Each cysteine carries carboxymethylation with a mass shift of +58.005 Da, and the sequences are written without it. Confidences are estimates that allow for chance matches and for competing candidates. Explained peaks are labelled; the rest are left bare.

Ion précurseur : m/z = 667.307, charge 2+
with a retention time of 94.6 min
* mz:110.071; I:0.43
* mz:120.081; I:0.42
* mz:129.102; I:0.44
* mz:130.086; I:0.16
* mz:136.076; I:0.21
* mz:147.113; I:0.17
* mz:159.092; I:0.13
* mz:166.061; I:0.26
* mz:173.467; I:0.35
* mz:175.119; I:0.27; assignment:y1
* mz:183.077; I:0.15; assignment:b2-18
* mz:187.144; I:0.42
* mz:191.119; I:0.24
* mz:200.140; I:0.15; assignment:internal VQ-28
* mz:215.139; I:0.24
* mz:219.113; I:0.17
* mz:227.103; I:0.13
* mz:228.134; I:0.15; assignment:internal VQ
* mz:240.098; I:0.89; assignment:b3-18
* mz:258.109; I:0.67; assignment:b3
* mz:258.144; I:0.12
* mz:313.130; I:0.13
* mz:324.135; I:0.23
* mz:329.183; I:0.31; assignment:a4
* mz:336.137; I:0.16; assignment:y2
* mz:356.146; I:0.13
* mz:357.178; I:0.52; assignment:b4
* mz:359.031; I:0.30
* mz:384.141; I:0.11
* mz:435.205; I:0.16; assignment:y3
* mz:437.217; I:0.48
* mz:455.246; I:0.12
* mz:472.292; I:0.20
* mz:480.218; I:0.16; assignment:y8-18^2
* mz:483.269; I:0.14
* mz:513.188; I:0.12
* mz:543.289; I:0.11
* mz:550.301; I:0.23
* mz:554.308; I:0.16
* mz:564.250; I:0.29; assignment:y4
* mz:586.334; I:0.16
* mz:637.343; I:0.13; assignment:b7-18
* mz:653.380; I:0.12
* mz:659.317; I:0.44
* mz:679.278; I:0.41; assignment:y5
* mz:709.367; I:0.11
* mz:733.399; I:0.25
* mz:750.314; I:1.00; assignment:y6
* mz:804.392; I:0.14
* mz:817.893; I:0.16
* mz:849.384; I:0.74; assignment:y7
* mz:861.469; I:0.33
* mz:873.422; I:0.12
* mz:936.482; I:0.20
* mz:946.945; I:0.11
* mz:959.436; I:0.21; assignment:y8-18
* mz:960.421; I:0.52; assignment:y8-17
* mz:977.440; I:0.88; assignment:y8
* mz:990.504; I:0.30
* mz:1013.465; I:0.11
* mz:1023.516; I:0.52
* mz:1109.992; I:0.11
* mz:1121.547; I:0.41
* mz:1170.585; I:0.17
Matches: {"[Acetyl]-ASGVQVADEVCR": "secure, 99%"}
Modifications: acetylation on the N-terminus
Molecular formula: C53H88N16O22S
Calculated mass: 1332.5980 Da
Share of listed intensity explained: 44%
Bonds covered: 9 of 11
Protein: Destrin (DSTN, P60981)
Protein's organism: Homo sapiens
Precursor neutral mass: 1332.599 Da

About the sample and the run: The sample was obtained from Homo sapiens. Recorded for this sample: material: immortalized podocytes, streptavidin pulldown; treatment: BioID bait Rac1; genotype: nucleotide-free mutant. Protein digestion was performed with trypsin. The experiment used Orbitrap Fusion as its mass spectrometer.